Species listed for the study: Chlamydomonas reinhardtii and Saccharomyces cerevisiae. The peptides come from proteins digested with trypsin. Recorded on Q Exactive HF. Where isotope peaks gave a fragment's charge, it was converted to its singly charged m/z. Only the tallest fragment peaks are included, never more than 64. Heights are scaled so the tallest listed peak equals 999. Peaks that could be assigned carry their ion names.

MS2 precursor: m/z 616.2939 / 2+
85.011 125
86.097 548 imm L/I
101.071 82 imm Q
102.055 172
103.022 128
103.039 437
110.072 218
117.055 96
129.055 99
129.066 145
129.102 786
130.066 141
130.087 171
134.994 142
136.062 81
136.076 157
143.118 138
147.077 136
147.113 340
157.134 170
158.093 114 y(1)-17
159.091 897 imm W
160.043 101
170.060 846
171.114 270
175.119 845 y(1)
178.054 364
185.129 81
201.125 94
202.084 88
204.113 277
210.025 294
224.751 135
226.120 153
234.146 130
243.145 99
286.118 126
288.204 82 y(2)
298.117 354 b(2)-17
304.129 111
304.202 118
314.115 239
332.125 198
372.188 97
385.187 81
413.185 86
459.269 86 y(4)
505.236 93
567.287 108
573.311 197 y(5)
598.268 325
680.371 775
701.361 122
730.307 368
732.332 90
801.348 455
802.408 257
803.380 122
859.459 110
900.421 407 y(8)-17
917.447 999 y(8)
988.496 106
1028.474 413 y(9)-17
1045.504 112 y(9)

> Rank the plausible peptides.
WQDTQNGNIR, probability 0.99

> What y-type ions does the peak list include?
y1, y2, y4, y5, y8 and y9.

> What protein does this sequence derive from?
Phospholipid-transporting ATPase DNF2 (DNF2, Q12675, Saccharomyces cerevisiae), residues 532 to 541.

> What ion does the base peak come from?
The annotation at m/z 917.447 is y(8), which stands for the last 8 residues (DTQNGNIR), charge 1+.